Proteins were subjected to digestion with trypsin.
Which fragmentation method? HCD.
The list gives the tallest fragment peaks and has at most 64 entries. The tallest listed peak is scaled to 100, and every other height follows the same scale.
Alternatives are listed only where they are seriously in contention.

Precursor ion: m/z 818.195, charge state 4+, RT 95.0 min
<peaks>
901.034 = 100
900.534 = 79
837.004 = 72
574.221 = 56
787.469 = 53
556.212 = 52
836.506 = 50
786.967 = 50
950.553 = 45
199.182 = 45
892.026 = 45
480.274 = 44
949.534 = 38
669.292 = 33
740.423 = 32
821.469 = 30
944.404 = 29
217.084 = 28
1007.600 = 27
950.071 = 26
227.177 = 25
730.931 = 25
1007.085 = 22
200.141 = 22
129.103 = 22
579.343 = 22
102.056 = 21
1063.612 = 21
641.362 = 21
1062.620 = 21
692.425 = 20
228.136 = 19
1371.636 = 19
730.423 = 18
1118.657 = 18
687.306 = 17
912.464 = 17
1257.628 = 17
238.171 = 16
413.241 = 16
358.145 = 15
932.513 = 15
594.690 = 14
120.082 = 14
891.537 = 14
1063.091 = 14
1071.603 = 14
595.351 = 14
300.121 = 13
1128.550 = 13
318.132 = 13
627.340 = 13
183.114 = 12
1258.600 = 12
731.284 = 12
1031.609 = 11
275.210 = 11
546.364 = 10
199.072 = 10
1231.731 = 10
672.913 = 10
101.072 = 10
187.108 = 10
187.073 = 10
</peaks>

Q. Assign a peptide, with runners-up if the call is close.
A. LLGELDVGDSEENVQVLDLLSELKDVTAKK
Assignment confidence: almost certain, 99%

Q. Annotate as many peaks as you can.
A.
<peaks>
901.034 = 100 [y16++ isotope]
900.534 = 79 [y16++]
837.004 = 72 [y15++ isotope]
574.221 = 56 [?]
787.469 = 53 [y14++ isotope]
556.212 = 52 [?]
836.506 = 50 [y15++]
786.967 = 50 [y14++]
950.553 = 45 [?]
199.182 = 45 [a2+]
892.026 = 45 [y16-NH3++]
480.274 = 44 [?]
949.534 = 38 [?]
669.292 = 33 [?]
740.423 = 32 [b7+]
821.469 = 30 [?]
944.404 = 29 [?]
217.084 = 28 [?]
1007.600 = 27 [?]
950.071 = 26 [y17++]
227.177 = 25 [b2+]
730.931 = 25 [y13++ isotope]
1007.085 = 22 [y18++]
200.141 = 22 [?]
129.103 = 22 [y1-H2O+]
579.343 = 22 [?]
102.056 = 21 [immonium E]
1063.612 = 21 [?]
641.362 = 21 [b6+]
1062.620 = 21 [y19-H2O++]
692.425 = 20 [?]
228.136 = 19 [?]
1371.636 = 19 [b13+]
730.423 = 18 [y13++]
1118.657 = 18 [y10+]
687.306 = 17 [?]
912.464 = 17 [b9+]
1257.628 = 17 [?]
238.171 = 16 [?]
413.241 = 16 [b4+]
358.145 = 15 [?]
932.513 = 15 [?]
594.690 = 14 [?]
120.082 = 14 [?]
891.537 = 14 [y16-H2O++]
1063.091 = 14 [y19-NH3++]
1071.603 = 14 [y19++]
595.351 = 14 [?]
300.121 = 13 [?]
1128.550 = 13 [b11+]
318.132 = 13 [?]
627.340 = 13 [?]
183.114 = 12 [?]
1258.600 = 12 [?]
731.284 = 12 [?]
1031.609 = 11 [y9+]
275.210 = 11 [y2+]
546.364 = 10 [y5+]
199.072 = 10 [?]
1231.731 = 10 [y11+]
672.913 = 10 [y12++]
101.072 = 10 [immonium Q]
187.108 = 10 [?]
187.073 = 10 [?]
</peaks>

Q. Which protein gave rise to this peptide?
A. HAUS augmin-like complex subunit 8 (HAUS8, Q9BT25), residues 275 to 304.

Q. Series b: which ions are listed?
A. b2, b4, b6, b7, b9, b11 and b13.